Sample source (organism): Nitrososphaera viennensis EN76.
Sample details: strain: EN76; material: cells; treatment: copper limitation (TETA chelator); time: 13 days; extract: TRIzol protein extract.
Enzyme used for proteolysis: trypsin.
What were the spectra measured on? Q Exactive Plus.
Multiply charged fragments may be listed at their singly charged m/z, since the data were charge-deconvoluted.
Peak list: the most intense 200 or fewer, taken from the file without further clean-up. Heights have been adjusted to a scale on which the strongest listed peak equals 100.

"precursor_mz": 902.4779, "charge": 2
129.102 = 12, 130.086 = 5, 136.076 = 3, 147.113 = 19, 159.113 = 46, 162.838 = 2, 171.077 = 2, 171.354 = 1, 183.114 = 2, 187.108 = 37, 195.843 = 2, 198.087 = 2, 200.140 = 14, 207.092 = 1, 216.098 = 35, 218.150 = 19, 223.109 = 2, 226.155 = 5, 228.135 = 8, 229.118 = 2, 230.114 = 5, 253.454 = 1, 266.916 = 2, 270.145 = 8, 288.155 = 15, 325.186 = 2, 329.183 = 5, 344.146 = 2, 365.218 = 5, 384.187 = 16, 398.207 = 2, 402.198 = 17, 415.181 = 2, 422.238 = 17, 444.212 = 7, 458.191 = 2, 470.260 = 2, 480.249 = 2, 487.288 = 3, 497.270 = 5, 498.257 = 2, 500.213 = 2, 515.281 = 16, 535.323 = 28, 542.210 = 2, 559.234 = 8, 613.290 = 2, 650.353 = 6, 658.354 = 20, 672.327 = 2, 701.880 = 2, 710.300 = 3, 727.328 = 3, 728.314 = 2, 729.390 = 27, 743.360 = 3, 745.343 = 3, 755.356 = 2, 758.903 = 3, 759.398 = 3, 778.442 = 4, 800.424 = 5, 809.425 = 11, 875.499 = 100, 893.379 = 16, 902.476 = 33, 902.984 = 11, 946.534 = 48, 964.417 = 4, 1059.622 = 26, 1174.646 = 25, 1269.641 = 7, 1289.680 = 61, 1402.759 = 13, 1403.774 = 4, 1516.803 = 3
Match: SVTNLDDLAPKDLGFAK (99%)
Mods: none
Elemental formula: C80H130N20O27
Monoisotopic mass: 1802.9414 Da
Intensity explained: 87%
Cleavages seen: 15 of 16
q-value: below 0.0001
Protein's organism: Nitrososphaera viennensis
Precursor neutral mass: 1802.941 Da
Residues the ladder does not order: S1-V2
What each peak is:
147.11: y1
218.15: y2
365.22: y3
422.24: y4
535.32: y5
650.35: y6
778.44: y7
875.50: y8
946.53: y9
1059.62: y10
1174.65: y11
1289.68: y12
1402.76: y13
701.88: y13^2
1516.80: y14
758.90: y14^2
809.43: y15^2
187.11: b2
288.16: b3
402.20: b4
515.28: b5
745.34: b7
1269.64: b12
129.10: y1-H2O
130.09: y1-NH3
200.14: y2-H2O
800.42: y15-H2O^2
270.15: b3-H2O
384.19: b4-H2O
497.27: b5-H2O
498.26: b5-NH3
613.29: b6-NH3
727.33: b7-H2O
728.31: b7-NH3
159.11: a2
487.29: a5
902.48: parent^2
198.09: internal-TN-H2O
216.10: internal-TN
226.16: internal-PK
228.14: internal-NL
229.12: internal-LD
329.18: internal-TNL
344.15: internal-LDD
415.18: internal-DDLA
458.19: internal-NLDD
658.35: internal-PKDLGF
759.40: y14^2 13C
902.98: parent^2 13C
1403.77: y13 13C